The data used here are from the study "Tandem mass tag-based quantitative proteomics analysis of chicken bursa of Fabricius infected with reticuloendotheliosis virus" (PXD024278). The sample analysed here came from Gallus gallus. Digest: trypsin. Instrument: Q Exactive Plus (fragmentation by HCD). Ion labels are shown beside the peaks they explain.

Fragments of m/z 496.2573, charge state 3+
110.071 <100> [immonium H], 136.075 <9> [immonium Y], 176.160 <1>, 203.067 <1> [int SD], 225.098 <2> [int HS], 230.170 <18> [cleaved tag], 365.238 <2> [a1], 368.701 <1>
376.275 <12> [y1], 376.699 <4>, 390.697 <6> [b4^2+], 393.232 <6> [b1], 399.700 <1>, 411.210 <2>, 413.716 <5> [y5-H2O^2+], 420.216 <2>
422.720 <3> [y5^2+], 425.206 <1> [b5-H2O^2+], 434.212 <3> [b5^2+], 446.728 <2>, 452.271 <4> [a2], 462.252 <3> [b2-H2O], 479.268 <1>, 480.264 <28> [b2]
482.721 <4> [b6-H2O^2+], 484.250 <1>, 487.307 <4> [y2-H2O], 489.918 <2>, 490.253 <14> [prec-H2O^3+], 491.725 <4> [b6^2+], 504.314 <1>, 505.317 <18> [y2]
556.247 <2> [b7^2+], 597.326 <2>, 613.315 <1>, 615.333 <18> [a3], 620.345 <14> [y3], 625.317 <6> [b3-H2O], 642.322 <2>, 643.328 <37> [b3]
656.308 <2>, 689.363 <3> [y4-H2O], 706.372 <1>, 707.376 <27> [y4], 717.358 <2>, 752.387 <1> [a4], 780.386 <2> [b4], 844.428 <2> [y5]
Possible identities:
- [+229.1629]-YSYHSDEK[+229.1629] - 0.99
Modified residues: a TMT 6/10/11-plex tag on the N-terminus and a TMT 6/10/11-plex tag on K8
Error: -0.3 ppm
Share of listed intensity explained: 93%
Backbone bonds with an ion: 7 of 7
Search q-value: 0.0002
Precursor neutral mass: 1485.750 Da